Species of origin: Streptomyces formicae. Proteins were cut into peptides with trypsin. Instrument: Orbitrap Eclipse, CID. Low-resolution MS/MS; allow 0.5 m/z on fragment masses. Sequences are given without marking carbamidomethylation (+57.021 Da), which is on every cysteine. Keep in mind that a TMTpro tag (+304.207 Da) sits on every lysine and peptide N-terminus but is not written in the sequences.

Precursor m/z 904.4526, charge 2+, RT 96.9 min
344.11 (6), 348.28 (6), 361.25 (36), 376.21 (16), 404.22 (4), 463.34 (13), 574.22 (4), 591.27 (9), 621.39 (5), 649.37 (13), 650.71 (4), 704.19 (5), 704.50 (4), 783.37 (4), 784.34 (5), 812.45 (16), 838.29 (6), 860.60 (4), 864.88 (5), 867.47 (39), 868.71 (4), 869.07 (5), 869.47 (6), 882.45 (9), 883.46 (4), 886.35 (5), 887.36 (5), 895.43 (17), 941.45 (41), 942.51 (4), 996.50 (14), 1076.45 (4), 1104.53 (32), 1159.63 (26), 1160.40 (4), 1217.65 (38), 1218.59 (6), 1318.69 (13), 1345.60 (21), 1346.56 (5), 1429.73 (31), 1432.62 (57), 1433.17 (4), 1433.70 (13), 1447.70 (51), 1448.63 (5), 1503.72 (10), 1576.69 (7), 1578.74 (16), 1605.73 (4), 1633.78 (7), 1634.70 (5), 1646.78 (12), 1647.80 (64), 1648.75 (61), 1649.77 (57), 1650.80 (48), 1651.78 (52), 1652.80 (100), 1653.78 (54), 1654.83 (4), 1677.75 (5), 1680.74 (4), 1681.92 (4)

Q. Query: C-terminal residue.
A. R (arginine).

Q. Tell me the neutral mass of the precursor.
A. In daltons, 1806.891, from (m/z − 1.00728) × 2.

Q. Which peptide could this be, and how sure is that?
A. ASWYEYITEWR, 99%

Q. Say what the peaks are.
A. y2 (361.25); y4 (591.27); y5 (704.50); y6 (867.47); y7 (996.50); y8 (1159.63); y9 (1345.60); y10 (1432.62); b1 (376.21); b2 (463.34); b3 (649.37); b4 (812.45); b5 (941.45); b6 (1104.53); b7 (1217.65); b8 (1318.69); b9 (1447.70); b10 (1633.78); y4-NH3 (574.22); b9-H2O (1429.73); a1 (348.28); a3 (621.39); a10 (1605.73); parent-H2O(2+) (895.43); b5 iso1 (942.51); b7 iso1 (1218.59); y9 iso1 (1346.56); b9 iso1 (1448.63); b10 iso1 (1634.70)